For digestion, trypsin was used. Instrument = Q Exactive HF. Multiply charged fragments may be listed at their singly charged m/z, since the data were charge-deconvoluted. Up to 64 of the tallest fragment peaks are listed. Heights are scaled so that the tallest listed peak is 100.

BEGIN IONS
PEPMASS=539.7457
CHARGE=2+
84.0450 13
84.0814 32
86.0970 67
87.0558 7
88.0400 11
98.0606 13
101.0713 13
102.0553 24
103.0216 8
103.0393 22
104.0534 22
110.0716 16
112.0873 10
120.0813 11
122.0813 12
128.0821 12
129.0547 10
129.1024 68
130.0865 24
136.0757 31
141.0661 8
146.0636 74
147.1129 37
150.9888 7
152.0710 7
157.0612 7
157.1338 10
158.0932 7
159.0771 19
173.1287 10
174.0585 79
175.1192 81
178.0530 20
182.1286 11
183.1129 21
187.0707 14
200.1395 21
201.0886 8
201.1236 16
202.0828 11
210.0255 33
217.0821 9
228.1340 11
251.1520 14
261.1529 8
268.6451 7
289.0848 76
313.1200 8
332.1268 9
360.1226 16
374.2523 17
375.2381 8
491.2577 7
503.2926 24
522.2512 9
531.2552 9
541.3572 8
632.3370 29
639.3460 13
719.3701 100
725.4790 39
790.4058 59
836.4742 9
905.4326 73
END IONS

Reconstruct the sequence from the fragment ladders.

The precursor is at m/z 539.7457, its charge is 2+, and its neutral mass is 1077.477 Da.

y series read C-terminus first; origin at water plus a proton (19.018):
y1 175.1192: +156.1014 = R
y3 374.2523: +199.1331 = a gap that may be A + K (this step gives no order)
y4 503.2926: +129.0403 = E
y5 632.3370: +129.0444 = E
y6 719.3701: +87.0331 = S
y7 790.4058: +71.0357 = A
y8 905.4326: +115.0268 = D
Last y ion to MH+: 173.05 = M with the terminal +42.01

b series (read from the N-terminus; start 1.007, a proton):
b1 174.0585: +173.0512 = M with the terminal +42.01
b2 289.0848: +115.0263 = D
b3 360.1226: +71.0378 = A

These singly charged ions give only part of the sequence: [Acetyl]-MDASEE<199.1331>R.

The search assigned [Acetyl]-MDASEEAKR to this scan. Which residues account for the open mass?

199.1331 = AK (calculated 199.132)
Total: 1077.476 Da calculated, 1077.477 Da from the precursor.

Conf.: 99%
Peak assignments: y1 175.1192 | y3 374.2523 | y4 503.2926 | y5 632.3370 | y6 719.3701 | y7 790.4058 | y8 905.4326 | b1 174.0585 | b2 289.0848 | b3 360.1226 | y1-NH3 158.0932 | a1 146.0636 | a3 332.1268 | int. AS-H2O 141.0661 | int. AS 159.0771 | int. DA 187.0707 | int. AK 200.1395 | int. EA 201.0886 | int. SE 217.0821 | immonium E-H2O 84.0450 | immonium K-NH3 84.0814 | immonium D 88.0400 | immonium E 102.0553 | immonium M 104.0534 | immonium R-NH3 112.0873